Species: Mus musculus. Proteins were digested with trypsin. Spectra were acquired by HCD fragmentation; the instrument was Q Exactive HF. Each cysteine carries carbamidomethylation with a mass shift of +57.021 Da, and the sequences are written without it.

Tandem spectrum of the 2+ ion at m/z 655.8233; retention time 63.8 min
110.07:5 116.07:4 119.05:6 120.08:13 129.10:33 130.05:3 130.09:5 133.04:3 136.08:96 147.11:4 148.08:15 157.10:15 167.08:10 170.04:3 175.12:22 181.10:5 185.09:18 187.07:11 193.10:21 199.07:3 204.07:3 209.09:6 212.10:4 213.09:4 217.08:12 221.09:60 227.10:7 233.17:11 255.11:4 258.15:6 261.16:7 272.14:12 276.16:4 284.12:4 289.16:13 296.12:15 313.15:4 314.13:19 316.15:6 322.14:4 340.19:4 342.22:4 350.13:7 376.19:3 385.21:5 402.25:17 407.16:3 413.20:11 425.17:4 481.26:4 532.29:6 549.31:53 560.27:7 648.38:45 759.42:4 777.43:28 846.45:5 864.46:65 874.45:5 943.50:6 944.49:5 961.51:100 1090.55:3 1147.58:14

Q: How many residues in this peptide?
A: 11 amino acid residues.

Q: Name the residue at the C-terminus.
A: It is arginine (R).

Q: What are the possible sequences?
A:
1. YGEPSEVFINR: confident

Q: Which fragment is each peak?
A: [(175.12, "y1 +R"), (289.16, "y2 +N"), (402.25, "y3 +I"), (549.31, "y4 +F"), (648.38, "y5 +V"), (777.43, "y6 +E"), (864.46, "y7 +S"), (961.51, "y8 +P"), (481.26, "y8++"), (1090.55, "y9 +E"), (1147.58, "y10 +G"), (221.09, "b2 +YG"), (350.13, "b3 +E"), (272.14, "y2-NH3"), (532.29, "y4-NH3"), (759.42, "y6-H2O"), (846.45, "y7-H2O"), (943.50, "y8-H2O"), (944.49, "y8-NH3"), (193.10, "a2"), (322.14, "a3"), (157.10, "internal-PS-CO"), (167.08, "internal-PS-H2O"), (185.09, "internal-PS"), (187.07, "internal-GE"), (199.07, "internal-SE-H2O"), (209.09, "internal-EP-H2O"), (217.08, "internal-SE"), (227.10, "internal-EP"), (233.17, "internal-FI-CO"), (261.16, "internal-FI"), (284.12, "internal-GEP"), (296.12, "internal-EPS-H2O"), (314.13, "internal-EPS"), (316.15, "internal-SEV"), (376.19, "internal-EVF"), (413.20, "internal-PSEV"), (560.27, "internal-PSEVF"), (120.08, "Imm-F"), (136.08, "Imm-Y")]

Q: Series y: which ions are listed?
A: y1, y2, y3, y4, y5, y6, y7, y8, y9 and y10.